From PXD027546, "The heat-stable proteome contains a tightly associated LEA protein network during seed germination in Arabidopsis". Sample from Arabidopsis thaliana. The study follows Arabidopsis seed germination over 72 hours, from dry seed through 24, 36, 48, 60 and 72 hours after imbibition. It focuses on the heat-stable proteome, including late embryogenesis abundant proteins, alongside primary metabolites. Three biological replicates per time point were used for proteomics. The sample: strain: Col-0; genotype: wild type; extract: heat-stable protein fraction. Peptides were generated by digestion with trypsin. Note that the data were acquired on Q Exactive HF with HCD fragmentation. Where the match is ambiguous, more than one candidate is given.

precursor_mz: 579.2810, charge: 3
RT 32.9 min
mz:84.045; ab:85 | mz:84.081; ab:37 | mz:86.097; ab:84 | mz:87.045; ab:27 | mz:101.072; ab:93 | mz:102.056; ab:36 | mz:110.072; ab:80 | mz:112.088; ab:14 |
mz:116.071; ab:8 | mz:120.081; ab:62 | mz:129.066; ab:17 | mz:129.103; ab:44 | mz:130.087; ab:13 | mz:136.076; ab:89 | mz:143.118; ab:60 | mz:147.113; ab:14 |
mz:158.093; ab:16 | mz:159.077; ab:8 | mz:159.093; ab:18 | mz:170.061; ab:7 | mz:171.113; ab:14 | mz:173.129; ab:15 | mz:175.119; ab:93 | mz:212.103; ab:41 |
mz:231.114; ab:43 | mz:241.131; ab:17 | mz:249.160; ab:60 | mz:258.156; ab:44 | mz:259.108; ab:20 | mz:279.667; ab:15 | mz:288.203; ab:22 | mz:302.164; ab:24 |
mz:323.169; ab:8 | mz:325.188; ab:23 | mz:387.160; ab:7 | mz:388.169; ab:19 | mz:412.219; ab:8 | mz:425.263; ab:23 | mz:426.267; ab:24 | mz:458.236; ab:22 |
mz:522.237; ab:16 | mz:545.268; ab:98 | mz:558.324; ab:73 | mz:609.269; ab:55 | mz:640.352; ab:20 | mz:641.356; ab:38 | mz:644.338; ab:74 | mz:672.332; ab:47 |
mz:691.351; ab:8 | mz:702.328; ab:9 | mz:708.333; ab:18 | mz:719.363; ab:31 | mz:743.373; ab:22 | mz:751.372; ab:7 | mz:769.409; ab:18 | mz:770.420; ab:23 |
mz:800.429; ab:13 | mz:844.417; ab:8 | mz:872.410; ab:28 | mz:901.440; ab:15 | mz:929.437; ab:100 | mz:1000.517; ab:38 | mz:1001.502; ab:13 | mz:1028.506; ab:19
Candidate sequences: {"AVTREDAEGVVSAEM[Oxidation]R": "99%"}
Chemical formula: C69H118N22O28S; Precursor mass error: +0.3 ppm; Explained intensity: 42%; Cleavages seen: 9 of 15; Order not fixed by the main ion series: A1-V2, T3-D6, A13-M15
Explained peaks: [(84.045, "imm E-H2O"), (102.056, "imm E"), (112.088, "imm R-NH3"), (143.118, "a2"), (158.093, "y1-NH3"), (171.113, "b2"), (175.119, "y1"), (258.156, "y2-CH4SO"), (458.236, "y4-CH4SO"), (522.237, "y4"), (545.268, "y5-CH4SO"), (609.269, "y5"), (644.338, "a6"), (672.332, "b6"), (708.333, "y6"), (743.373, "b7"), (800.429, "y8-CH4SO"), (844.417, "a8"), (872.410, "b8"), (901.440, "a9"), (929.437, "b9"), (1028.506, "b10")]